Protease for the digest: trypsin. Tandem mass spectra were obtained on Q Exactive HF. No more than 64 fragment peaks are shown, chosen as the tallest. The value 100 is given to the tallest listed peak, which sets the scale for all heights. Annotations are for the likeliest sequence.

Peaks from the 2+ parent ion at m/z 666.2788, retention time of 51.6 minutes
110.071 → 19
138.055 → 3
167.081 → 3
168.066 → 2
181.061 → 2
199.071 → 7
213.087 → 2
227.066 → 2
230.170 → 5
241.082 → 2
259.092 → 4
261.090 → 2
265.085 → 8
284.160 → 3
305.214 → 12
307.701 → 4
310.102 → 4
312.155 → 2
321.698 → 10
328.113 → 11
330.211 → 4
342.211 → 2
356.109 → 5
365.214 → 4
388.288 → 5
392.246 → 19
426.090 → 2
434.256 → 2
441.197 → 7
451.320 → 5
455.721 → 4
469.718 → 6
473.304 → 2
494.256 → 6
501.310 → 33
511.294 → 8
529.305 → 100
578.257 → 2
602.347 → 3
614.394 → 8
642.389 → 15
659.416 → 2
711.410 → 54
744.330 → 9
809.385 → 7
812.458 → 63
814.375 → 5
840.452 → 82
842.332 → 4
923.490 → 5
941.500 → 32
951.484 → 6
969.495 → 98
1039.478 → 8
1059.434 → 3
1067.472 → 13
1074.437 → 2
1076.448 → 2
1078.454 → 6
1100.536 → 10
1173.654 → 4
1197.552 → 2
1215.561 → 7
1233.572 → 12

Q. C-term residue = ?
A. D (aspartate).

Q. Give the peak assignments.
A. 110.071: imm H, 241.082: int(EE-H2O), 259.092: int(EE), 261.090: int(EM), 265.085: y2, 305.214: cleaved tag, 392.246: b1, 426.090: int(S[Phospho]EE), 469.718: b5^2, 501.310: a2, 511.294: b2-H2O, 529.305: b2, 614.394: a3, 642.389: b3, 711.410: b4-H3PO4, 809.385: b4, 840.452: b5-H3PO4, 842.332: y7-H3PO4, 969.495: b6-H3PO4, 1039.478: a6, 1067.472: b6, 1100.536: b7-H3PO4

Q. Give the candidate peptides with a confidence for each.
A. [TMTpro]-SHIS[Phospho]EEMD
Estimated probability: 99%

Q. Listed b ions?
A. b1, b2, b3, b4, b5 and b6.

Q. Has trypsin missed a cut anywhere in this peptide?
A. No.

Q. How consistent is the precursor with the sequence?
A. Expected m/z 666.2791; deviation -0.5 ppm.